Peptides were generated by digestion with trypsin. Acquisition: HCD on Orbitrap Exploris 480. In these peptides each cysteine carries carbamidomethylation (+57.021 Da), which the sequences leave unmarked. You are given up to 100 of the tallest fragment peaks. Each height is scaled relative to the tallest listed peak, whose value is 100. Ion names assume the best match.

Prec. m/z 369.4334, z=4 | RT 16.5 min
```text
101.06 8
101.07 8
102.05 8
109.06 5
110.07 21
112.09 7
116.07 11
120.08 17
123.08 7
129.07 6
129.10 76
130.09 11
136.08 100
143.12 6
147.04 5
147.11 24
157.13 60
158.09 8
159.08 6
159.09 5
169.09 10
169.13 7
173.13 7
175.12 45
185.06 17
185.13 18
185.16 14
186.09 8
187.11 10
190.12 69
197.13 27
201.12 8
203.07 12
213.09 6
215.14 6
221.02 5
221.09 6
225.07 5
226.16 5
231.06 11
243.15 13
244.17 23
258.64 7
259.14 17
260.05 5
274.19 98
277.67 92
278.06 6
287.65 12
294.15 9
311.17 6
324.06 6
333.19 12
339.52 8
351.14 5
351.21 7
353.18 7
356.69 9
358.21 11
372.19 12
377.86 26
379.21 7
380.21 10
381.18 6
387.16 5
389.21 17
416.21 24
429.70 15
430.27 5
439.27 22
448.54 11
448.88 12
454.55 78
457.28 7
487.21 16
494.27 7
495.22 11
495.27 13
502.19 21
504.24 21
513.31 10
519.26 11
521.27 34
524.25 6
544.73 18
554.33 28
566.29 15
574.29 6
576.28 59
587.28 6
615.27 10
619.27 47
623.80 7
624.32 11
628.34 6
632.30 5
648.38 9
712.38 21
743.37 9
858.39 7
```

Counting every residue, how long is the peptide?
12 residues.

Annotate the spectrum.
[(175.12, "y1 +R"), (274.19, "y2 +V"), (389.21, "y3 +D"), (504.24, "y4 +D"), (619.27, "y5 +D"), (339.52, "y8^3 +RIK"), (566.29, "y9^2 +D"), (377.86, "y9^3"), (623.80, "y10^2 +D"), (416.21, "y10^3"), (454.55, "y11^3 +D"), (615.27, "b5"), (158.09, "y1-NH3"), (372.19, "y3-NH3"), (487.21, "y4-NH3"), (201.12, "a2"), (587.28, "a5"), (387.16, "DDR internal"), (502.19, "DDDR internal"), (513.31, "DRIK internal"), (112.09, "imm R-NH3")]

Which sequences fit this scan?
LDDDRIKDDDVR
Confidence in the match: very high
Other candidates: nothing close

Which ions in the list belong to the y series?
y1, y2, y3, y4, y5, y8, y9, y10 and y11.

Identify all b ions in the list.
b5.

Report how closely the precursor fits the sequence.
m/z calculated: 369.4338. Resulting error: -1.0 ppm.